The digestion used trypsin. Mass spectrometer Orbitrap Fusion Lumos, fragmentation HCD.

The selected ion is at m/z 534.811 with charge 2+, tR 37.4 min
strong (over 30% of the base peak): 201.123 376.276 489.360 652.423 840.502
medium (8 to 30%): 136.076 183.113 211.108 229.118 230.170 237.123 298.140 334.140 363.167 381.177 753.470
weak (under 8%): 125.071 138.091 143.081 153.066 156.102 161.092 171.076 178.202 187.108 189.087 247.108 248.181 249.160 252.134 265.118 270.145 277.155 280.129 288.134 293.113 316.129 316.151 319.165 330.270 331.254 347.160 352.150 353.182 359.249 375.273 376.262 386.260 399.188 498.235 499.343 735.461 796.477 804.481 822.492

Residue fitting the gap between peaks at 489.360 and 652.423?
The two peaks differ by 163.063; this matches tyrosine (Y), residue mass 163.063.

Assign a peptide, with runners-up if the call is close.
EVSTYIK(tmt) (98%)

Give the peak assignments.
y1 = 376.276, y2 = 489.360, y3 = 652.423, y4 = 753.470, y5 = 840.502, b2 = 229.118, b3 = 316.151, y1-17 = 359.249, y4-18 = 735.461, y5-18 = 822.492, b2-18 = 211.108, b3-18 = 298.140, b4-18 = 399.188, a2 = 201.123, int(ST-28) = 161.092, int(ST-18) = 171.076, int(VS) = 187.108, int(ST) = 189.087, int(TY-28) = 237.123, int(TY-18) = 247.108, int(YI-28) = 249.160, int(TY) = 265.118, int(YI) = 277.155, int(STY-18) = 334.140, int(STY) = 352.150, imm(Y) = 136.076, intact tag = 230.170

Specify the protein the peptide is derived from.
Elongation factor 1-alpha 1 (Eef1a1, P10126), residues 173 to 179.